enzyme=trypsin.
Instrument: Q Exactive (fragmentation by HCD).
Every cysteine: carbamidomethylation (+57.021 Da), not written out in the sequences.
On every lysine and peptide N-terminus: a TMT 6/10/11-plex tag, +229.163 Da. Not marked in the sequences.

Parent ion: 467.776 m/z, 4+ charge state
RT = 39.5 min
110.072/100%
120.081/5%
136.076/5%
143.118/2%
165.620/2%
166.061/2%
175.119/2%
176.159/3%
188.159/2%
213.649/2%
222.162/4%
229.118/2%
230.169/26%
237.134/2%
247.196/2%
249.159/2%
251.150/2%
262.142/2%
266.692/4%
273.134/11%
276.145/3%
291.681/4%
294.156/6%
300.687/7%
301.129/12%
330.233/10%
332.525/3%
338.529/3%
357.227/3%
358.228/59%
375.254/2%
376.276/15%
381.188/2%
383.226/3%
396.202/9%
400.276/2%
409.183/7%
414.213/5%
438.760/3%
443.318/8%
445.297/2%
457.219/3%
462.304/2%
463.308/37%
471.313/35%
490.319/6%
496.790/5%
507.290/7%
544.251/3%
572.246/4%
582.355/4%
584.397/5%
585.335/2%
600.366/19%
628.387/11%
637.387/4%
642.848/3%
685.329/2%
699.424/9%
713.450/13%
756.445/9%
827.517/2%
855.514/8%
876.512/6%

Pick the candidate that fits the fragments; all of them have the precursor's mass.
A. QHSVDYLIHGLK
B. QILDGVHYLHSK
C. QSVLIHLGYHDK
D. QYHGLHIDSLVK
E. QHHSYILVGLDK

Best fit: B
For the b and y ions, the match counts are 2 for A, 19 for B, 2 for C, 2 for D and 2 for E.

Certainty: 99%
Annotation:
110.072 imm. H
358.228 b1+
463.308 y2+
471.313 b2+
230.169 whole tag
600.366 y3+
376.276 y1+
713.450 y4+
301.129 int HY
273.134 int HY-CO
330.233 a1+
756.445 b5+
699.424 b4+
855.514 b6+
443.318 a2+
409.183 int DGVH
507.290 y6++
300.687 y3++
876.512 y5+
294.156 int GVH
496.790 b7++
136.076 imm. Y
584.397 b3+
414.213 int HYL
291.681 y3-H2O++
582.355 y3-H2O+
357.227 y4++
438.760 y5++
338.529 y6+++
457.219 int GVHY
642.848 y9++
229.118 int LD
445.297 y2-H2O+
827.517 a6+
251.150 int LH
237.134 int VH
585.335 y8++